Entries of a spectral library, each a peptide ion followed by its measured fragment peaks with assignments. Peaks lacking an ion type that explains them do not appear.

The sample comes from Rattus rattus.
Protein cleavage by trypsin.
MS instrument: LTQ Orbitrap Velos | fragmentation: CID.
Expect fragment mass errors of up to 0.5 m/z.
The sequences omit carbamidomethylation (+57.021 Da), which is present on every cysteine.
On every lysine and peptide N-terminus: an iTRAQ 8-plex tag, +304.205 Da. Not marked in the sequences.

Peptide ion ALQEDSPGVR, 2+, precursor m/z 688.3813
376.4, 273 b1
428.4, 84 y4
489.4, 143 b2
515.3, 1000 y5
516.3, 212 y5 isotope
617.4, 144 b3
630.4, 91 y6
746.6, 77 b4
759.5, 100 y7
861.6, 730 b5
862.6, 226 b5 isotope
887.5, 147 y8
1000.6, 235 y9
1001.6, 85 y9 isotope
Estimated confidence: 90%

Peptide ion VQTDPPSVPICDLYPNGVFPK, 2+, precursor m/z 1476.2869
451.3, 22 y1
532.4, 51 b2
548.3, 145 y2
549.4, 33 y2 isotope
615.4, 21 b3-H2O
695.5, 52 y3
730.5, 31 b4-H2O
748.5, 1000 b4
749.5, 195 b4 isotope
851.7, 32 y5
1062.7, 193 y7
1063.7, 81 y7 isotope
1110.6, 49 b8-H2O
1128.7, 78 b8
1129.7, 61 b8 isotope
1338.7, 113 y9 or b10
1613.7, 106 y11 or b12
1807.0, 32 y13-NH3
1808.1, 31 y13-NH3 isotope
1824.1, 270 y13
1825.0, 191 y13 isotope
1889.8, 126 b14
1890.9, 111 b14 isotope
Estimated confidence: 99%